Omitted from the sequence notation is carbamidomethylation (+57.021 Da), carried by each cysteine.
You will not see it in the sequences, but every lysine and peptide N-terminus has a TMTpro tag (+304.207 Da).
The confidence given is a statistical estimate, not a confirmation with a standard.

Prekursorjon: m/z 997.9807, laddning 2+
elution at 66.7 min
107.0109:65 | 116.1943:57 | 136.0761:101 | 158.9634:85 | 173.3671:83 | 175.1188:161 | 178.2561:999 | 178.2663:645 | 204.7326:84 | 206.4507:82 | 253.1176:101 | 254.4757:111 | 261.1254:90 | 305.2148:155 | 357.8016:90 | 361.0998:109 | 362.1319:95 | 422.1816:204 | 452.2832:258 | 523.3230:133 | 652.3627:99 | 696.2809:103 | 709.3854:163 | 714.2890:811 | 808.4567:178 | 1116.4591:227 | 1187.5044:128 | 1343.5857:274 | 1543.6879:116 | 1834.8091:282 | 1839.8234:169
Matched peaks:
175.1188 y1
422.1816 y3
714.2890 y5
1116.4591 y9
1187.5044 y10
1343.5857 y12
1543.6879 y14
452.2832 b1
523.3230 b2
652.3627 b3
709.3854 b4
808.4567 b5
696.2809 y5-H2O
136.0761 Y immonium
305.2148 cleaved tag
Candidates, best first: {"FAEGVASLSDYECSR": 0.99}
Chemical formula: C79[13C]7H132N20[15N]2O30S | Monoisotopic mass: 1993.9376 Da | Intensity explained: 50% | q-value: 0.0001 | From protein: T-complex protein 11-like protein 2 (Tcp11l2, Q8K1H7) | Position in protein: 23-37

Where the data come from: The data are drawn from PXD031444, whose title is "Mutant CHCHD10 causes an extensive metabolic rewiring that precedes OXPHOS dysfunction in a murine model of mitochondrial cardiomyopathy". The specimen is from Mus musculus. Experimental condition: material: heart. Cleaved with trypsin. For these measurements the instrument was Orbitrap Fusion Lumos and fragmentation was done by HCD.